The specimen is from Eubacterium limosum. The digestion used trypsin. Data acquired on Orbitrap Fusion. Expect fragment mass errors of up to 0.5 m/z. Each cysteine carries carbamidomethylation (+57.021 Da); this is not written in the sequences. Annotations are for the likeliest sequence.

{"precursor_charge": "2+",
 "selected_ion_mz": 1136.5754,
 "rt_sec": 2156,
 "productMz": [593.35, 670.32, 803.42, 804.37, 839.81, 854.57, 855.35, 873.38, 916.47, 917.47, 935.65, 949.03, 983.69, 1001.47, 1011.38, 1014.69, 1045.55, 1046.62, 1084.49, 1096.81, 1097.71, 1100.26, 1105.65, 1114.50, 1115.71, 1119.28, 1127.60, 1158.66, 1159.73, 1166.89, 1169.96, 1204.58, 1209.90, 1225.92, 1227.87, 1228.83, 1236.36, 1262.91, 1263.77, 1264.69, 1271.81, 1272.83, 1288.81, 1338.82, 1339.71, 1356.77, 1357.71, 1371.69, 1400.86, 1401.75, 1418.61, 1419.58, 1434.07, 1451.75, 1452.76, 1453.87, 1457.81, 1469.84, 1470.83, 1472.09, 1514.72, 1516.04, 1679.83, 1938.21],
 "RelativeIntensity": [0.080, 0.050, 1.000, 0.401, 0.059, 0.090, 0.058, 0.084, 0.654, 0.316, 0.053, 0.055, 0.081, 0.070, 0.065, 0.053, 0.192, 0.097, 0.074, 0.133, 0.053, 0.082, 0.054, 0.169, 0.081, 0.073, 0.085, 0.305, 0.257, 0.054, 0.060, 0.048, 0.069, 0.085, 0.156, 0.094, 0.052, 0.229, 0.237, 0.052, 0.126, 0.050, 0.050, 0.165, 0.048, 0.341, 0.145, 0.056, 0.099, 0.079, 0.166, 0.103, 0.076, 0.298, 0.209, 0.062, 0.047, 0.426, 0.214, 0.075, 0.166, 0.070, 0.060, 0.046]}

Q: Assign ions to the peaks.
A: 593.35 y4 | 803.42 y6 | 916.47 y7 | 1045.55 y8 | 1158.66 y9 | 1271.81 y10 | 1400.86 y11 | 1457.81 y12 | 1514.72 y13 | 873.38 y15++ | 1001.47 b10 | 1114.50 b11 | 1356.77 b13 | 1469.84 b14 | 1679.83 b16 | 1938.21 b18 | 854.57 b9-H2O | 1338.82 b13-H2O | 1451.75 b14-H2O | 1127.60 p-H2O++ | 804.37 y6 isotope | 917.47 y7 isotope | 1046.62 y8 isotope | 1159.73 y9 isotope | 1272.83 y10 isotope | 1339.71 b13-H2O isotope | 1357.71 b13 isotope | 1401.75 y11 isotope | 1452.76 b14-H2O isotope | 1470.83 b14 isotope

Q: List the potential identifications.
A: SIEVVTEGGEILELPIEECR
Estimated confidence: 0.99